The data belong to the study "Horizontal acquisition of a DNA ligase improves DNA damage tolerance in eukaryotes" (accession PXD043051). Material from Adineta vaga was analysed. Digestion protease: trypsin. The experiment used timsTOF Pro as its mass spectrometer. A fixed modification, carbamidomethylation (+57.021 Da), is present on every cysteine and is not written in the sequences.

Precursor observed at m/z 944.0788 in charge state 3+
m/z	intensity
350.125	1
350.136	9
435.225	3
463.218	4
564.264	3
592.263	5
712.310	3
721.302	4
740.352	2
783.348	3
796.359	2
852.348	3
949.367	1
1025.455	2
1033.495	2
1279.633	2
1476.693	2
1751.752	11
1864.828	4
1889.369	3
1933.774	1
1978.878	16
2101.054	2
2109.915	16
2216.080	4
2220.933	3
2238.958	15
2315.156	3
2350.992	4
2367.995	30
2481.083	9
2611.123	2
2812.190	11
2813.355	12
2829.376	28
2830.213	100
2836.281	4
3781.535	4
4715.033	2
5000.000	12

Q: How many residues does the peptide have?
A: Its length is 24 residues.

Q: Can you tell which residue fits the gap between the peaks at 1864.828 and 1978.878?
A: The observed gap, 114.050, agrees with the residue mass of asparagine (N), 114.043.

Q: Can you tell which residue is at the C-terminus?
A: That is lysine (K).

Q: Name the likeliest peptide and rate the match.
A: YGEIEEMNICDNLSEHLAGNCYAK
Estimated probability: 0.99
Runners-up: nothing close

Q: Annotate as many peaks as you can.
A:
- 350.136: b3
- 435.225: a4
- 463.218: b4
- 564.264: a5
- 592.263: b5
- 712.310: y6
- 721.302: b6
- 783.348: y7
- 796.359: y14^2+
- 852.348: b7
- 949.367: b8-NH3
- 1033.495: y9
- 1476.693: y13
- 1751.752: y15
- 1864.828: y16
- 1978.878: y17
- 2109.915: y18
- 2220.933: y19-H2O
- 2238.958: y19
- 2350.992: y20-NH3
- 2367.995: y20
- 2481.083: y21
- 2830.213: precursor

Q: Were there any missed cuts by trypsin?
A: No.

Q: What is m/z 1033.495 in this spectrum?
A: What appears at m/z 1033.495 is y9, namely the last 9 residues (HLAGNCYAK), charge 1+.

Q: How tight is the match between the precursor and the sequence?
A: Theory gives m/z 944.0754; the error is then +3.6 ppm.